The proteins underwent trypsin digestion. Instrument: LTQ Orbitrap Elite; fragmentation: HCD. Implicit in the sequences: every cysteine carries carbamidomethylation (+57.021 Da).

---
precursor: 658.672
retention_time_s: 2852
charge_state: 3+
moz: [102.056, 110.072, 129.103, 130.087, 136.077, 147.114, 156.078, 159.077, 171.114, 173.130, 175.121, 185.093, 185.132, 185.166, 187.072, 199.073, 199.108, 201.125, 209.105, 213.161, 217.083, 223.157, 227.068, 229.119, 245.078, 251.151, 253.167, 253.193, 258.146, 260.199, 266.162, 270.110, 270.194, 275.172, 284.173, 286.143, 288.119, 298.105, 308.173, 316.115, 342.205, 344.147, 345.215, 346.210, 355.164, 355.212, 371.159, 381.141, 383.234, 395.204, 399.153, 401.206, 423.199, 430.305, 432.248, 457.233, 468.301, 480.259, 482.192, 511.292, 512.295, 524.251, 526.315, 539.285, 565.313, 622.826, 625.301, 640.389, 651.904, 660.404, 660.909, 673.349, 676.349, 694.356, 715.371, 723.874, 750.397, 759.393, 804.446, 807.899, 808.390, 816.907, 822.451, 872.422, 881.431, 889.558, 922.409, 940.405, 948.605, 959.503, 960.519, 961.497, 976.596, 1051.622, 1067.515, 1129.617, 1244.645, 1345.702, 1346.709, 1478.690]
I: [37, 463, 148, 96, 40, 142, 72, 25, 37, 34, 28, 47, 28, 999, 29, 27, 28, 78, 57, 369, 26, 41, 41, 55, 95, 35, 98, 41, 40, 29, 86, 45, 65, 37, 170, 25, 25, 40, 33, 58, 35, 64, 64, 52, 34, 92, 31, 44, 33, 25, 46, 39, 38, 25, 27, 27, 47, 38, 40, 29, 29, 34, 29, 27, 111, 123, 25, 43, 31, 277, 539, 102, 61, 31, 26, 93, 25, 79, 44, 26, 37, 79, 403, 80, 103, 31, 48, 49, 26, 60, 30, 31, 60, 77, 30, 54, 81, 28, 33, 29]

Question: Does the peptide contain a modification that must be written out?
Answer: Yes. To report: deamidation on N8.

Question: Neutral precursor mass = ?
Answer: It comes to 1972.994 Da, via (m/z − 1.00728) × 3.

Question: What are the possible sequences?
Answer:
* IVEDATTN(deam)GLHPQEIAHK 0.99

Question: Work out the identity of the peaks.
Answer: 102.06 (immonium E); 110.07 (immonium H); 129.10 (y1-H2O); 130.09 (y1-NH3); 147.11 (y1); 159.08 (int DA-CO); 171.11 (int GL); 185.17 (a2); 187.07 (int DA); 199.07 (int TN(deam)-H2O); 201.13 (int VE-CO); 209.11 (int AH); 213.16 (b2); 217.08 (int TN(deam)); 223.16 (int LH-CO); 227.07 (int ED-H2O); 229.12 (int VE); 245.08 (int ED); 251.15 (int LH); 266.16 (y2-H2O); 270.11 (int DAT-H2O); 284.17 (y2); 286.14 (int N(deam)GL); 288.12 (int DAT); 298.11 (int EDA-H2O); 308.17 (int GLH); 316.12 (int EDA); 342.21 (b3); 344.15 (int VED); 355.16 (int PQE); 355.21 (y3); 423.20 (int N(deam)GLH); 457.23 (b4); 480.26 (y8(2+)); 539.29 (int PQEIA); 565.31 (y10(2+)); 622.83 (y11(2+)); 673.35 (y12(2+)); 676.35 (int PQEIAH); 723.87 (y13(2+)); 759.39 (y14(2+)); 804.45 (y7-H2O); 807.90 (y15-H2O(2+)); 808.39 (y15-NH3(2+)); 816.91 (y15(2+)); 822.45 (y7); 872.42 (y16-H2O(2+)); 881.43 (y16(2+)); 959.50 (y8); 1129.62 (y10); 1244.65 (y11); 1345.70 (y12); 1346.71 (y12 iso1)